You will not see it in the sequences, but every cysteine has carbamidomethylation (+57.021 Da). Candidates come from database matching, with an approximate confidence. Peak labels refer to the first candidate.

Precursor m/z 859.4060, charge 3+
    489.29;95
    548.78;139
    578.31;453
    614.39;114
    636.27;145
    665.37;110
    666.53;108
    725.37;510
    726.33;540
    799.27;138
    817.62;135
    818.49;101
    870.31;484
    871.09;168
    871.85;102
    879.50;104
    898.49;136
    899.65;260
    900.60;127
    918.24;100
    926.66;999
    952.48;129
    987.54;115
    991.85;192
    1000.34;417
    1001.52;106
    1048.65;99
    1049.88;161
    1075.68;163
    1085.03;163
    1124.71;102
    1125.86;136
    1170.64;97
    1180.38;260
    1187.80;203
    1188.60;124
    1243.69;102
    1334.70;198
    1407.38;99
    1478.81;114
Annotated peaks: 578.31 [y5]; 725.37 [y6 +F]; 987.54 [b10]; 1334.70 [b13 +SIF]; 1478.81 [b15 +SG]; 870.31 [b17++ +FL]; 926.66 [b18++ +L]; 1000.34 [b19++ +F]; 1048.65 [b20++ +P]; 1170.64 [b22-H2O++ or b12-NH3]
Match: NSLLGMEGANSIFSGFLLFPDM(+15.99)EA [90%]
PTMs: oxidation on M22 | Elemental formula: C115H174N26O37S2 | Calculated monoisotopic mass: 2575.1975 Da | Mass error: -0.5 ppm | Intensity explained: 43% | Bond coverage: 7 of 23 | Order taken from the database: N1-N10, S11-F13, S14-G15, F16-L17, D21-A24

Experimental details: Sample source (organism): Homo sapiens. Sample conditions: material: blood plasma, immunodepleted of 14 abundant proteins. The peptides result from digestion with trypsin. MS/MS on LTQ Orbitrap Elite, fragmentation by CID. Fragment m/z values are accurate only to about 0.5.